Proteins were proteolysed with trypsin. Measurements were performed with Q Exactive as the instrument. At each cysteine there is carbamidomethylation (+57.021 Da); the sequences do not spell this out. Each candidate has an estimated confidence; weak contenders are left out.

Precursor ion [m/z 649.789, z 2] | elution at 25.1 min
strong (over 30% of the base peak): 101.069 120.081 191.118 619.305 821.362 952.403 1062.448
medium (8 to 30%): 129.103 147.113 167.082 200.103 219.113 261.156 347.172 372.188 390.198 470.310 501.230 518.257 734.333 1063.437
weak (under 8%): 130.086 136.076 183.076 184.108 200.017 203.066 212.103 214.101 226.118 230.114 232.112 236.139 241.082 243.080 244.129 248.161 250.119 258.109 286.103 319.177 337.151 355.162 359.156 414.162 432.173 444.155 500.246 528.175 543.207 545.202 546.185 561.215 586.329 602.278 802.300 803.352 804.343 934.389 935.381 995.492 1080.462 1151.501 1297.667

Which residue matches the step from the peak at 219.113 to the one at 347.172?
Observed 128.059, residue mass 128.059, matched to glutamine (Q).

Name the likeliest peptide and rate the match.
FAQMSDTQENK
Conf.: 0.99

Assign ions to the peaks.
147.113 [y1], 261.156 [y2], 390.198 [y3], 518.257 [y4], 619.305 [y5], 734.333 [y6], 821.362 [y7], 952.403 [y8], 1080.462 [y9], 1151.501 [y10], 219.113 [b2], 347.172 [b3], 129.103 [y1-H2O], 130.086 [y1-NH3], 244.129 [y2-NH3], 372.188 [y3-H2O], 500.246 [y4-H2O], 501.230 [y4-NH3], 602.278 [y5-NH3], 359.156 [y6-NH3^2+], 803.352 [y7-H2O], 804.343 [y7-NH3], 934.389 [y8-H2O], 935.381 [y8-NH3], 1062.448 [y9-H2O], 1063.437 [y9-NH3], 191.118 [a2], 319.177 [a3], 200.103 [internal AQ], 203.066 [internal SD], 212.103 [internal TQ-H2O], 230.114 [internal TQ], 258.109 [internal QE], 432.173 [internal SDTQ], 120.081 [imm(F)]

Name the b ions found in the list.
b2 and b3.